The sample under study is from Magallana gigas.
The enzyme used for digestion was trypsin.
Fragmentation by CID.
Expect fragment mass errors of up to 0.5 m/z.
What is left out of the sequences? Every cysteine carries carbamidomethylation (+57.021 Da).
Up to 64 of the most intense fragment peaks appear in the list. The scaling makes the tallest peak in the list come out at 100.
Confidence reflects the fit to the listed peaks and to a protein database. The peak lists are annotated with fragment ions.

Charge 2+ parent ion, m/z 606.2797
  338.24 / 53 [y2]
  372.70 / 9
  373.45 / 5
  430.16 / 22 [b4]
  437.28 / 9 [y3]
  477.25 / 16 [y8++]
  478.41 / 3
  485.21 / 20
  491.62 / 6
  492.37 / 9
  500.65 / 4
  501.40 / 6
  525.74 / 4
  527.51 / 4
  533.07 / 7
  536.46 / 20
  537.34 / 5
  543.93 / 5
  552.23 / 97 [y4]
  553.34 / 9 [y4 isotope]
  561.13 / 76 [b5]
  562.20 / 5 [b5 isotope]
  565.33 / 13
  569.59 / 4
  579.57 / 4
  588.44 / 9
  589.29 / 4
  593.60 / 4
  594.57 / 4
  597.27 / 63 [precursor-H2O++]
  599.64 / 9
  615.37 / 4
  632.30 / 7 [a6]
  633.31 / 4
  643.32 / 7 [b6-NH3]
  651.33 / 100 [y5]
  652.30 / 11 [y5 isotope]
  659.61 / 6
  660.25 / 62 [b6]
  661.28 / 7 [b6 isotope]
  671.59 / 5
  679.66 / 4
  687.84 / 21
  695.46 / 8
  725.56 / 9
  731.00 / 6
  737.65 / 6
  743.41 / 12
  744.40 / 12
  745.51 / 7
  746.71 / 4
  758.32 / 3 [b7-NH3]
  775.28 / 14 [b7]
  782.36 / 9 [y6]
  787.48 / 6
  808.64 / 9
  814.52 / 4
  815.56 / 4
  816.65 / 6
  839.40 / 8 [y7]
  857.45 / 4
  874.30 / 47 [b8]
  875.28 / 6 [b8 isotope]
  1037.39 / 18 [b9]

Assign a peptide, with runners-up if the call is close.
1. [Gln->pyro-Glu]-QFNGMVDVYR (prob. 99%)

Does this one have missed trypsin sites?
No, none.

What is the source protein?
ADP/ATP translocase (CGI_10025401, K1R0Y9), residues 155 to 164; it is shared, with other genes numbering 2.